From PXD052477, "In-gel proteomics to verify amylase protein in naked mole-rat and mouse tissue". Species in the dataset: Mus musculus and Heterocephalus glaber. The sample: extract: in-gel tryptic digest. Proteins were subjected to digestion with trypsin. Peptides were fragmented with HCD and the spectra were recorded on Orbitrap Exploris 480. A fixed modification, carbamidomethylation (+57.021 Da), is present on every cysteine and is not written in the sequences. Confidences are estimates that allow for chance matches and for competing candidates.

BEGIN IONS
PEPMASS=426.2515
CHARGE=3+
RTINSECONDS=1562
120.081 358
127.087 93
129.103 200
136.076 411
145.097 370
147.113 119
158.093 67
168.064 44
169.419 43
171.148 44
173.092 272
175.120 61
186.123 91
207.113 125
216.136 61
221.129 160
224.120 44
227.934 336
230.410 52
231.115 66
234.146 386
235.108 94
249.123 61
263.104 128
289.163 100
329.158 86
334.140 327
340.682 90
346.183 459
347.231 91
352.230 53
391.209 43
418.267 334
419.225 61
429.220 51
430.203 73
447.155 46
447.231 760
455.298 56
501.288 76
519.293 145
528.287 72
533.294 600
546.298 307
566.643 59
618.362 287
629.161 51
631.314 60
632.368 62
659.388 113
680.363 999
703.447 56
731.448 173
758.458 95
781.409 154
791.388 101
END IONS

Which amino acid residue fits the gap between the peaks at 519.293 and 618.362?
It works out to 99.069, which fits valine (V) (residue mass 99.068).

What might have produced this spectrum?
YAGKVVIVTGGGR [0.99]

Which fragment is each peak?
y_1 +R at 175.120, y_3 +GG at 289.163, y_4 +G at 346.183, y_5 +T at 447.231, y_5²⁺ at 224.120, y_6 +V at 546.298, y_7 +I at 659.388, y_8 +V at 758.458, b_2 +YA at 235.108, b_5 +GKV at 519.293, b_6 +V at 618.362, b_7 +I at 731.448, y_1-NH3 at 158.093, y_4-NH3 at 329.158, y_5-H2O at 429.220, y_5-NH3 at 430.203, y_6-H2O at 528.287, b_5-H2O at 501.288, a_2 at 207.113, a_7 at 703.447, Y immonium at 136.076
Probable second peptide in the scan: ATFDAISK, 2+, precursor 426.73. Ions: y_1 at 147.113, b_2 at 173.092, y_2 at 234.146, y_3 at 347.231, y_4 at 418.267, y_5 at 533.294, y_6 at 680.363, y_7 at 781.409